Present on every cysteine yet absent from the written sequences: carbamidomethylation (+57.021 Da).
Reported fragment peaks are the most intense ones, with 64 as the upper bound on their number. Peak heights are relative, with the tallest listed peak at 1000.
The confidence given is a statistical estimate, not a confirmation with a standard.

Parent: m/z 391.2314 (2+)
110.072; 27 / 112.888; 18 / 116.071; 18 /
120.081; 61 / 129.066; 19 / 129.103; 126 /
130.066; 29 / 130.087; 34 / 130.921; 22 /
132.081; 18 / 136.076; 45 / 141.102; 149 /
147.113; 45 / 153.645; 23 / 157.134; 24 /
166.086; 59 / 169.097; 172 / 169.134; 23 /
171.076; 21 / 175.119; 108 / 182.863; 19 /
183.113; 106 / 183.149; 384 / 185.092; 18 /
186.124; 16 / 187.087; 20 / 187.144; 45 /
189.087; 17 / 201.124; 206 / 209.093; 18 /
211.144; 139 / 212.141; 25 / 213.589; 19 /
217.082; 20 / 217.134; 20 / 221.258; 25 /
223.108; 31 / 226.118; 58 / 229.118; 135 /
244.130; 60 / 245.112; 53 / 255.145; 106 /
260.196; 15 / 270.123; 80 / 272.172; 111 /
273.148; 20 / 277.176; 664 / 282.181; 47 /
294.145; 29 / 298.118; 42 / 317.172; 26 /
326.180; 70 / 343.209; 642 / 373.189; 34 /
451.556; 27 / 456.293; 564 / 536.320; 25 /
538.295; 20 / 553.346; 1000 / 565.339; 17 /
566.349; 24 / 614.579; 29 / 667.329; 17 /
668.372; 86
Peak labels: 141.102 is int AP-CO; 169.097 is int AP; 175.119 is y1; 183.149 is int PI-CO; 201.124 is a2; 211.144 is int PI; 229.118 is b2; 255.145 is y2-NH3; 272.172 is y2; 277.176 is y5++; 282.181 is int PIA; 326.180 is y3-NH3; 343.209 is y3; 456.293 is y4; 536.320 is y5-NH3; 553.346 is y5; 668.372 is y6
Best match: IDPIAPR (near certain, 99%)
Mods: none | Calculated monoisotopic mass: 780.4494 Da | Mass error: -1.5 ppm | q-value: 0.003 | Species: Saccharomyces cerevisiae

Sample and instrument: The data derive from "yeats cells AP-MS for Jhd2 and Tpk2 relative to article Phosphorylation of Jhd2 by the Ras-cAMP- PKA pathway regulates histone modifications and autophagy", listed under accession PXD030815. Source species: Saccharomyces cerevisiae. Experimental condition: material: affinity-purified protein complexes from cell lysate; medium: YPD rich medium; time: grown to OD600 1.0; extract: anti-FLAG or IgG bead affinity purification, on-bead trypsin digest. The protease here was trypsin. Spectra from Q Exactive HF, fragmentation method HCD.